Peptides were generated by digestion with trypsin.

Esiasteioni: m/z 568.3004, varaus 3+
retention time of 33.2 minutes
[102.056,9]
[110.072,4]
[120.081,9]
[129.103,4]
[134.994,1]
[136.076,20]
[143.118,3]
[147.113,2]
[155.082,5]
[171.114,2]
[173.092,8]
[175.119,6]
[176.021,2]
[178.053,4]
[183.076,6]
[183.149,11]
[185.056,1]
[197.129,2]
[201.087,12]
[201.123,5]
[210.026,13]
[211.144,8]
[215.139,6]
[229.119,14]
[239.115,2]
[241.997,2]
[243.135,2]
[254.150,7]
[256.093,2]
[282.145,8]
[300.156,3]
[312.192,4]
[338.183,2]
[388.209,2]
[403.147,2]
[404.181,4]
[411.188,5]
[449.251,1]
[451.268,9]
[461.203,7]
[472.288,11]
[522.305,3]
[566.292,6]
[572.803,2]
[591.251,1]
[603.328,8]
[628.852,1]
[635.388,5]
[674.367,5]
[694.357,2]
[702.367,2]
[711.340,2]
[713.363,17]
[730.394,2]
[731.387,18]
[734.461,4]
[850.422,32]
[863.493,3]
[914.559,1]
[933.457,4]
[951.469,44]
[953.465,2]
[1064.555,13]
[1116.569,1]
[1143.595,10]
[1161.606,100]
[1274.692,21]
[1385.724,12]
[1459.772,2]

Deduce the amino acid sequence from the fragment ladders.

Given a precursor m/z of 568.3004 and a charge of 3+, the neutral mass equals 1701.879 Da.

y-ion series, C-terminus onward, starting at 19.018 (water plus a proton):
y1 175.119: +156.101 = R
y2 338.183: +163.064 = Y
y3 451.268: +113.085 = L/I
y4 566.292: +115.024 = D
y5 713.363: +147.071 = F
y6 850.422: +137.059 = H
y7 951.469: +101.047 = T
y8 1064.555: +113.086 = L/I
y9 1161.606: +97.051 = P
y10 1274.692: +113.086 = L/I
End of the y ladder to MH+: 428.19 = an unread stretch

The b series is read from the N-terminus and starts from a proton (1.007):
b2 201.087: +200.080 = tentatively A + E, order unknown
b3 300.156: +99.069 = V

Joining the ladders at b 300.156 and y 1274.692: 129.05 = E

Putting the steps together: [gap 200.080]VELPLTHFDLYR. This is not a full sequence. Each L may be isoleucine.

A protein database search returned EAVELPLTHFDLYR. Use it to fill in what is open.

- EA: calculated 200.080, observed 200.080
Its calculated mass is 1701.873 Da, and the precursor gives 1701.879.

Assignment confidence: almost certain
Fragment annotation: 1161.606: y9 | 951.469: y7 | 850.422: y6 | 1274.692: y10 | 136.076: immonium Y | 713.363: y5 | 229.119: int. VE | 1064.555: y8 | 1385.724: y11-H2O | 201.087: b2 | 183.149: int. LP-CO | 1143.595: y9-H2O | 120.081: immonium F | 451.268: y3 | 102.056: a1 | 211.144: int. LP | 173.092: a2 | 282.145: b3-H2O | 215.139: int. LT | 183.076: b2-H2O | 566.292: y4 | 175.119: y1 | 411.188: b4-H2O | 201.123: int. VE-CO | 312.192: int. PLT | 933.457: y7-H2O | 110.072: immonium H | 300.156: b3 | 143.118: int. AV-CO | 239.115: int. TH | 197.129: int. LT-H2O | 243.135: int. EL | 171.114: int. AV | 338.183: y2 | 702.367: y11²⁺ | 449.251: int. PLTH